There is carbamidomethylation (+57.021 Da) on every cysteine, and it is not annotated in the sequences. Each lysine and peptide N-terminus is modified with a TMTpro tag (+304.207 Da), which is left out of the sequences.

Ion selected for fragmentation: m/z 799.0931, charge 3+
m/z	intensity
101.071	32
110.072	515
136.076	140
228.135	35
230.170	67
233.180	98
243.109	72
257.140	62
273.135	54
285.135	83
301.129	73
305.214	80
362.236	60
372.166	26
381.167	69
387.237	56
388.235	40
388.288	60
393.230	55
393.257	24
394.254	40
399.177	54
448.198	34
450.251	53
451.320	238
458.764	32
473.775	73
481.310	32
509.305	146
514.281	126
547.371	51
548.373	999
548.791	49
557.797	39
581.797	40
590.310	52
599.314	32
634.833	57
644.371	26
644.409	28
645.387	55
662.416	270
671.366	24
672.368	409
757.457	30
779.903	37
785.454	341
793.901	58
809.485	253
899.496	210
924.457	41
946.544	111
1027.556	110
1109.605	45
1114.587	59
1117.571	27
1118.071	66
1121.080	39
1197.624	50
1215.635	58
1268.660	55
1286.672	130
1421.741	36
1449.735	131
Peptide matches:
* GFYLNQSTAYHFNPK [almost certain, 99%]
Chemical formula: C100[13C]14H165N23[15N]4O29 | Calculated monoisotopic mass: 2394.2618 Da | Mass error: -1.8 ppm | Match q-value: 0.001 | Protein match: Clustered mitochondria protein homolog (CLUH, O75153) | Protein positions: 257-271 | Taxon: Homo sapiens | Measured neutral mass: 2394.257 Da | Residues whose order the peaks leave open: none
Assignments: imm(Q) 101.071; imm(H) 110.072; imm(Y) 136.076; internal LN 228.135; internal NQ 243.109; internal HF-CO 257.140; internal YH-CO 273.135; internal HF 285.135; internal YH 301.129; tag ion 305.214; b1 362.236; internal AYH 372.166; internal HFN 399.177; internal YHF 448.198; y1 451.320; y5++ 473.775; a2 481.310; b2 509.305; y2 548.373; a3 644.371; y3-H2O 644.409; y3-NH3 645.387; y3 662.416; b3 672.368; a4 757.457; b4 785.454; b11++ 793.901; y4 809.485; b5 899.496; b13++ 924.457; y5 946.544; b6 1027.556; y6 1109.605; b7 1114.587; b8-H2O 1197.624; b8 1215.635; b9-H2O 1268.660; b9 1286.672; a10 1421.741; b10 1449.735

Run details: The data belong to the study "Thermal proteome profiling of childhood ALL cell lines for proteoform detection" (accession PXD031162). The sample was taken from Homo sapiens. Recorded for this sample: material: cells; health: childhood B cell precursor acute lymphoblastic leukemia; extract: soluble protein after heat treatment; fraction: 56. Enzymatic digestion was performed using trypsin. The instrument in this experiment was Q Exactive HF; ions were fragmented by HCD.